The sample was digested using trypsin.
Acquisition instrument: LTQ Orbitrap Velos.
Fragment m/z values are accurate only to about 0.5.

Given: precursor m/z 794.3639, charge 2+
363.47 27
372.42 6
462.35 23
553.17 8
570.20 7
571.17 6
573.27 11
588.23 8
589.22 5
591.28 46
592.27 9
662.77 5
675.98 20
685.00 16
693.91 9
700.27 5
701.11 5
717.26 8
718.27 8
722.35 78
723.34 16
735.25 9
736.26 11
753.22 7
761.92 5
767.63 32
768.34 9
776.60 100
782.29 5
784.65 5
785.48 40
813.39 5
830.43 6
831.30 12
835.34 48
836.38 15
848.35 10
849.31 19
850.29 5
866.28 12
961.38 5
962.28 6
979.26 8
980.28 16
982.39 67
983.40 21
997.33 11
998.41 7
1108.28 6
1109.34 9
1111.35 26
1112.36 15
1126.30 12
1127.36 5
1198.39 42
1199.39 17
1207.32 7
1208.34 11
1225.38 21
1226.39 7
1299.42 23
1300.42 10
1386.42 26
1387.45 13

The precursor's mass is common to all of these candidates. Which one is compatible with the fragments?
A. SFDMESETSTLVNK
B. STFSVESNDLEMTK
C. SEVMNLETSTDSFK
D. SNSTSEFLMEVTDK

D = SNSTSEFLMEVTDK.

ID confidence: 99%
Annotated peaks: y4 at 462.35, y5-H2O at 573.27, b6-H2O at 588.23, y5 at 591.28, y5 isotope at 592.27, y12^2 at 693.91, y6 at 722.35, y6 isotope at 723.34, b7-H2O at 735.25, b7-NH3 at 736.26, b7 at 753.22, precursor-H2O^2 at 785.48, y7 at 835.34, y7 isotope at 836.38, b8-H2O at 848.35, b8-NH3 at 849.31, b8-NH3 isotope at 850.29, b8 at 866.28, b9-H2O at 979.26, b9-NH3 at 980.28, y8 at 982.39, y8 isotope at 983.40, b9 at 997.33, b9 isotope at 998.41, b10-H2O at 1108.28, b10-NH3 at 1109.34, y9 at 1111.35, y9 isotope at 1112.36, b10 at 1126.30, b10 isotope at 1127.36, y10 at 1198.39, y10 isotope at 1199.39, b11-H2O at 1207.32, b11-NH3 at 1208.34, b11 at 1225.38, b11 isotope at 1226.39, y11 at 1299.42, y11 isotope at 1300.42, y12 at 1386.42, y12 isotope at 1387.45